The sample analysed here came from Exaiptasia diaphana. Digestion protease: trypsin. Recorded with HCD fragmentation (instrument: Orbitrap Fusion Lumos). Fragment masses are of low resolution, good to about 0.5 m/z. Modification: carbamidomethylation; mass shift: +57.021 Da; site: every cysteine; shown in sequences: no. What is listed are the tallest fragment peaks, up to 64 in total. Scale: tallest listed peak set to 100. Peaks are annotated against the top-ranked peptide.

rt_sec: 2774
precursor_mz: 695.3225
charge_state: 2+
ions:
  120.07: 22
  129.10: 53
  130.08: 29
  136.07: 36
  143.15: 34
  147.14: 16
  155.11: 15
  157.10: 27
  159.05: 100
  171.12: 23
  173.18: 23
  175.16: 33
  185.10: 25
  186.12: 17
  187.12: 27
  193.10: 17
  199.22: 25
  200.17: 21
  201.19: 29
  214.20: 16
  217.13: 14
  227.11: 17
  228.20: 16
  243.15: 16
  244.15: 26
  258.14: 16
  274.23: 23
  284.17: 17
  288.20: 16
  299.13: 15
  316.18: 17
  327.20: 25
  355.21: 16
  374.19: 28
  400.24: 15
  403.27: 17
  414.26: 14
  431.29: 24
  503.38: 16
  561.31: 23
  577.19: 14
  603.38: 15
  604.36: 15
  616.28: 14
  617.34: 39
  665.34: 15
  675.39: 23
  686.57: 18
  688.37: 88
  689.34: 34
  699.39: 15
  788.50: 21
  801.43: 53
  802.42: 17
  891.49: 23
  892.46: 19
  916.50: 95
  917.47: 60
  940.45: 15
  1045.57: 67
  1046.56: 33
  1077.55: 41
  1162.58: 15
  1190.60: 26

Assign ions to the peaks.
175.16 is y1 | 374.19 is y3 | 503.38 is y4 | 617.34 is y5 | 688.37 is y6 | 801.43 is y7 | 916.50 is y8 | 1045.57 is y9 | 616.28 is y10^2 | 157.10 is y1-H2O | 327.20 is b3-H2O | 561.31 is a5 | 686.57 is precursor-H2O^2 | 689.34 is y6 isotope | 802.42 is y7 isotope | 917.47 is y8 isotope | 1046.56 is y9 isotope

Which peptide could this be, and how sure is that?
ASWEDIANEAQR 0.99

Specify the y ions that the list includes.
y1, y3, y4, y5, y6, y7, y8, y9 and y10.

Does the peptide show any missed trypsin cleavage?
No missed sites.

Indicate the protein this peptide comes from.
beta-N-acetylhexosaminidase (A0A913Y0Z2), residues 759 to 770.

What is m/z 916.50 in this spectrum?
The signal at m/z 916.50 corresponds to y8, namely the last 8 residues (DIANEAQR), charge 1+.